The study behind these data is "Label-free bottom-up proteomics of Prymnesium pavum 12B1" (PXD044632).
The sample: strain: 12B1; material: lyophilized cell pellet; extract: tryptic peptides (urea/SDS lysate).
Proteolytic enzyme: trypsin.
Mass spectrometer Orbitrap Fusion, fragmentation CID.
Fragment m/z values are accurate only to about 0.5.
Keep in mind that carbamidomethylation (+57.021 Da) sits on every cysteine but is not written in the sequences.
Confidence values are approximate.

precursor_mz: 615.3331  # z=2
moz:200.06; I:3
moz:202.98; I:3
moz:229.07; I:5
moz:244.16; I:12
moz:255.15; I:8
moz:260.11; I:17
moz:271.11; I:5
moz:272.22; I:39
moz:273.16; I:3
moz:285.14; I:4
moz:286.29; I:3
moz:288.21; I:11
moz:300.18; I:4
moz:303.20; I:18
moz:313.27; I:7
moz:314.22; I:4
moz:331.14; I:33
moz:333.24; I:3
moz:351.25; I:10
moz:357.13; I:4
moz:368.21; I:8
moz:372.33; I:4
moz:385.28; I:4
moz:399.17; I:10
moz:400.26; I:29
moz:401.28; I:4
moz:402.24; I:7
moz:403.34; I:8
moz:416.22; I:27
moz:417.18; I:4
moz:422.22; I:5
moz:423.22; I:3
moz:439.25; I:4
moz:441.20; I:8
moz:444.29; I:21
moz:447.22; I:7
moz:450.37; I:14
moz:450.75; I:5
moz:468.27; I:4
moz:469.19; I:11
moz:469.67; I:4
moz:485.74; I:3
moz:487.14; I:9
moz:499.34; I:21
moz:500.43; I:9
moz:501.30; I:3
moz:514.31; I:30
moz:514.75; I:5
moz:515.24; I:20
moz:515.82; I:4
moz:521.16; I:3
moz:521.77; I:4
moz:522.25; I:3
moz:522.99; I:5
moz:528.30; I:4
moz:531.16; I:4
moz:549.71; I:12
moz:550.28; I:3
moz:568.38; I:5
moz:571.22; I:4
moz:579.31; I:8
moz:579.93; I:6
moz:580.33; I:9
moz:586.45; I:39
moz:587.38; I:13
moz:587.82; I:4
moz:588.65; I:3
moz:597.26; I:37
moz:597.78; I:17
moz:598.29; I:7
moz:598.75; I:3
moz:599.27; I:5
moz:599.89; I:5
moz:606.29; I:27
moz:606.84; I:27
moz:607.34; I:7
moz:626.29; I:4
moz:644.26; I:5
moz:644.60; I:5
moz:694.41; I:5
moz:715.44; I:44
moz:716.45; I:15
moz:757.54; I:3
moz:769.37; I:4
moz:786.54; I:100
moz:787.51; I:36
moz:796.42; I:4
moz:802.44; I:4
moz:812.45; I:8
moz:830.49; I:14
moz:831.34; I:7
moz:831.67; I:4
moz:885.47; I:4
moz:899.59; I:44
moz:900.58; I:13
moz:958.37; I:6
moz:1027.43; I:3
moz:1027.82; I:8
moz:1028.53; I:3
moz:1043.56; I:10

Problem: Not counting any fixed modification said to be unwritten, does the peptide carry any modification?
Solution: No.

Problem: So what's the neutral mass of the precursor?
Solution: Computed: 1228.652 Da. Method: (m/z − 1.00728) × 2.

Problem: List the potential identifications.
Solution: MAGAIAESVKPR [confident, 99%]

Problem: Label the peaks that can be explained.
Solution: 255.15 -> y2-NH3 | 260.11 -> b3 | 272.22 -> y2 | 303.20 -> a4 | 331.14 -> b4 | 400.26 -> y3 | 401.28 -> y3 13C | 416.22 -> a5 | 444.29 -> b5 | 450.37 -> y8^2 | 499.34 -> y4 | 500.43 -> y4 13C | 514.31 -> y10^2 | 568.38 -> y5-H2O | 586.45 -> y5 | 587.38 -> y5 13C | 606.29 -> precursor-H2O^2 | 626.29 -> b7-H2O | 644.26 -> b7 | 715.44 -> y6 | 716.45 -> y6 13C | 786.54 -> y7 | 787.51 -> y7 13C | 812.45 -> b9-H2O | 830.49 -> b9 | 831.34 -> b9 13C | 899.59 -> y8 | 900.58 -> y8 13C

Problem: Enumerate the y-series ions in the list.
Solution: y2, y3, y4, y5, y6, y7, y8 and y10.

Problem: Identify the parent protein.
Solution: Chalcone isomerase domain-containing protein (AB1Y20_022350, A0AB34JJA0), residues 104 to 115.

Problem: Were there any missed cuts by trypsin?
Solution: No, none.

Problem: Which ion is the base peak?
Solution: That peak, m/z 786.54, is y7: the last 7 residues (AESVKPR), charge 1+.